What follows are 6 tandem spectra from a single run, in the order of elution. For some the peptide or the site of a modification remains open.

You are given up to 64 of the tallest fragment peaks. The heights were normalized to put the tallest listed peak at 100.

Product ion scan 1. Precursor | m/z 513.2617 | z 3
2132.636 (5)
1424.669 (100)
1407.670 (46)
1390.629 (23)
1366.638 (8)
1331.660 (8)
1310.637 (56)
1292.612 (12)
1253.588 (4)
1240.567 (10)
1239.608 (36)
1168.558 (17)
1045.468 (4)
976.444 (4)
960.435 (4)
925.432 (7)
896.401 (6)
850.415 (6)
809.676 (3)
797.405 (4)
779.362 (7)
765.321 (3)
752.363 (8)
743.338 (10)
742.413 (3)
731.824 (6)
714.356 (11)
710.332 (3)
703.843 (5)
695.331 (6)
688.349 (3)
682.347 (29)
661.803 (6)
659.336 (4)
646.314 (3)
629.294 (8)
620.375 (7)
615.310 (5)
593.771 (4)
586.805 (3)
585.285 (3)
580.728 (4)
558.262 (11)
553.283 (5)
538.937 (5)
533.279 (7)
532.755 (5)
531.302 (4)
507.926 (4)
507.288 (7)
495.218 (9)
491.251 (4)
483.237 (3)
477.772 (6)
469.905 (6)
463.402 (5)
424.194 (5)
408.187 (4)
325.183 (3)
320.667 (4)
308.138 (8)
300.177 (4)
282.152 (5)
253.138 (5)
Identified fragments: 682.347 is y6, 925.432 is y8, 1168.558 is y10, 1239.608 is y11, 1310.637 is y12, 1424.669 is y13, 408.187 is y3-NH3, 495.218 is y4-NH3, 779.362 is y7-H2O, 532.755 is y9-NH3++, 1292.612 is y12-H2O, 1407.670 is y13-NH3, 703.843 is y13-H2O++
Best match: INAASRQN[Deamidated]GLSYSR [35%] / INAASRQ[Deamidated]NGLSYSR [5%] / something else [60%]
The site of the modification is ambiguous.

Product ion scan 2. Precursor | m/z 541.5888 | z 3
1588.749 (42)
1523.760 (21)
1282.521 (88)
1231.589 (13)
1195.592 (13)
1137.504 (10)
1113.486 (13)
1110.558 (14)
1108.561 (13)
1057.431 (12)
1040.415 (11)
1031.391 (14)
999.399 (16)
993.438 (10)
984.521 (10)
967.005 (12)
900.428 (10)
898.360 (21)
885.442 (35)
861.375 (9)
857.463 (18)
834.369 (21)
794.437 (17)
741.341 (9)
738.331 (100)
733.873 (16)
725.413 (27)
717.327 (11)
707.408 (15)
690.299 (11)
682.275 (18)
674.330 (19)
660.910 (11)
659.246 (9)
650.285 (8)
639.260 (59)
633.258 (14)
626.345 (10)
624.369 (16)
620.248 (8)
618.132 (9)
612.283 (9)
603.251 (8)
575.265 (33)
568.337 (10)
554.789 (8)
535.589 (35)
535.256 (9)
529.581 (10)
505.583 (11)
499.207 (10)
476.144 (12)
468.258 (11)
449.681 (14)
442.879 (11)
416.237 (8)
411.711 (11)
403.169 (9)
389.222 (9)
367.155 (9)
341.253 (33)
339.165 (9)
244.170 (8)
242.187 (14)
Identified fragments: 639.260 is y5, 738.331 is y6, 898.360 is y7, 449.681 is y7++, 999.399 is y8, 1282.521 is y11, 242.187 is b2, 341.253 is b3, 624.369 is b6, 725.413 is b7, 885.442 is b8, 984.521 is b9, 575.265 is y5-CH4SO, 674.330 is y6-CH4SO, 633.258 is y11-NH3++, 707.408 is b7-H2O, 535.589 is precursor-H2O+++
Best match: KLVPEGTC[Carbamidomethyl]VEM[Oxidation]ESK [80%] / something else [20%]

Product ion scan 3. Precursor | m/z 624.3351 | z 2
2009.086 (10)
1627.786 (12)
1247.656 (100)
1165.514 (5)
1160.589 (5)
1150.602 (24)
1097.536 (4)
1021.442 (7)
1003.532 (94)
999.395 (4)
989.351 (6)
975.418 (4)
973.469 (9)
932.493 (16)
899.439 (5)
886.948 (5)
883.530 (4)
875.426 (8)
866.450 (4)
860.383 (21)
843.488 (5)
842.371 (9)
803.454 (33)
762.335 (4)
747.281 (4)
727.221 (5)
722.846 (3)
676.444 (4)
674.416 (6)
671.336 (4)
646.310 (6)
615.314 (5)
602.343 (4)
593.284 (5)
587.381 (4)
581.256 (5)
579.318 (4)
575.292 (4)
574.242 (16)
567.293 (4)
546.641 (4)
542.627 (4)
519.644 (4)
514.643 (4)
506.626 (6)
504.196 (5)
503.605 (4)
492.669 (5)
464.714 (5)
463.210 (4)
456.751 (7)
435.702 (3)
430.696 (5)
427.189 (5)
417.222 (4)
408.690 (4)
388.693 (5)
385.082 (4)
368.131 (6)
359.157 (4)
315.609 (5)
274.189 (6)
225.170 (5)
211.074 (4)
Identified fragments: 274.189 is y2, 587.381 is y5, 674.416 is y6, 803.454 is y7, 932.493 is y8, 1003.532 is y9, 1150.602 is y10, 574.242 is b5, 762.335 is b7, 567.293 is y10-NH3++, 427.189 is b4-H2O, 615.314 is precursor-H2O++, 1247.656 is precursor
Best match: PFAEESTVIVR [99%]

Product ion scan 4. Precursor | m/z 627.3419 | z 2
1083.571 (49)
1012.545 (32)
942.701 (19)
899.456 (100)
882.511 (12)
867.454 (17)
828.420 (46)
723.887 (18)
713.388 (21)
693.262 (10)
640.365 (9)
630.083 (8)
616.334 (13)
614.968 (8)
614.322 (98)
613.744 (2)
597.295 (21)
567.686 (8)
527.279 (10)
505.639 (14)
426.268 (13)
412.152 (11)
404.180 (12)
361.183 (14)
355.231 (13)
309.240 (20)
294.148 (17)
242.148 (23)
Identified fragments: 614.322 is y5, 713.388 is y6, 899.456 is y8, 1012.545 is y9, 242.148 is b2, 355.231 is b3, 640.365 is b6, 597.295 is y5-NH3
Best match: QIIEGVGLD[Carbamidomethyl]PR [35%] / something else [65%]

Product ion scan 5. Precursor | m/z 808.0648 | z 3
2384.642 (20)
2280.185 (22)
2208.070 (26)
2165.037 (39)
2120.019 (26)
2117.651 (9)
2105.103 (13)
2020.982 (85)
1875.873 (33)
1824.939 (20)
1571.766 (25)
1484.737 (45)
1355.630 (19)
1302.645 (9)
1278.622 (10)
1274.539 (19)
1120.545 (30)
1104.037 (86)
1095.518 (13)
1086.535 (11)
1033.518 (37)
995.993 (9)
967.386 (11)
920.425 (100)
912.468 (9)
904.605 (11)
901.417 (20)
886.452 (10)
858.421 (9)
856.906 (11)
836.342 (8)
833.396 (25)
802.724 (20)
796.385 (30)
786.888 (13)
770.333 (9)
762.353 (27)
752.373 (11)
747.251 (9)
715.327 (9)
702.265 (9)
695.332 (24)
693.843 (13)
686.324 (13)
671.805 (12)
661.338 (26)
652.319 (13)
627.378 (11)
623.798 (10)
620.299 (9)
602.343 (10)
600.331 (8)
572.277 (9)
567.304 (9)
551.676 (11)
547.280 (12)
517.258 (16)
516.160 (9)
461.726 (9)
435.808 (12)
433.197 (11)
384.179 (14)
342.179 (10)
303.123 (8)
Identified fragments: 433.197 is y4, 762.353 is y7, 833.396 is y8, 920.425 is y9, 1033.518 is y10, 517.258 is y10++, 1120.545 is y11, 2020.982 is y19, 2120.019 is y20, 1104.037 is y21++, 303.123 is b3, 1302.645 is b12, 695.332 is b13++, 1095.518 is y21-NH3++, 384.179 is b4-H2O, 901.417 is b8-NH3, 686.324 is b13-H2O++, 1484.737 is b14-H2O, 1571.766 is b15-H2O, 786.888 is b15-NH3++
Best match: SQSVSDWKLDGVSISATDIN[Deamidated]GNK [75%] / SQSVSDWKLDGVSISATDINGN[Deamidated]K [15%] / something else [10%]
The site of the modification is ambiguous.

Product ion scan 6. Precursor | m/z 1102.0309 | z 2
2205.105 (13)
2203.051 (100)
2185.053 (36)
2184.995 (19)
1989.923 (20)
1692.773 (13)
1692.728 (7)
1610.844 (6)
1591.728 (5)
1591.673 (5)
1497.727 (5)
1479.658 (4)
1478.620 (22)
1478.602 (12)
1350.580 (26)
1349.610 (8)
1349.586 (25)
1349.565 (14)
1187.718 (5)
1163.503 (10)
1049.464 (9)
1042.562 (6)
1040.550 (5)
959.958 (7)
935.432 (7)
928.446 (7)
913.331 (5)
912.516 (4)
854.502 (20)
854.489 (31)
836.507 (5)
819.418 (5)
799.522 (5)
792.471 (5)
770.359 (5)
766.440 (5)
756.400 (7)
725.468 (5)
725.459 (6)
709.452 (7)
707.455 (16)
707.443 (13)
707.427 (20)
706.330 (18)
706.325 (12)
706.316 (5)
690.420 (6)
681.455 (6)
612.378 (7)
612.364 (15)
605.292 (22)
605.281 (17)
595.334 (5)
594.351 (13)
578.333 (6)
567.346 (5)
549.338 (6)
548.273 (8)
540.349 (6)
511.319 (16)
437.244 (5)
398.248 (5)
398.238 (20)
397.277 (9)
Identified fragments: 548.273 is y5, 605.292 is y6, 706.330 is y7, 819.418 is y8, 1049.464 is y10, 1163.503 is y11, 1349.586 is y13, 1478.620 is y14, 1591.728 is y15, 1692.773 is y16, 959.958 is y18++, 1989.923 is y19, 398.238 is b4, 511.319 is b5, 612.378 is b6, 725.459 is b7, 854.502 is b8, 1040.550 is b10, 1497.727 is b14, 594.351 is b6-H2O, 595.334 is b6-NH3, 707.443 is b7-H2O, 397.277 is internal VALL, 1350.580 is y13 M+1
Best match: NVALLTIEGENDDITGN[Deamidated]GQTK [85%] / NVALLTIEGENDDITGNGQ[Deamidated]TK [10%]
The site of the modification is ambiguous.

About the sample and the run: Proteolysis was carried out with trypsin. MS instrument: timsTOF Pro.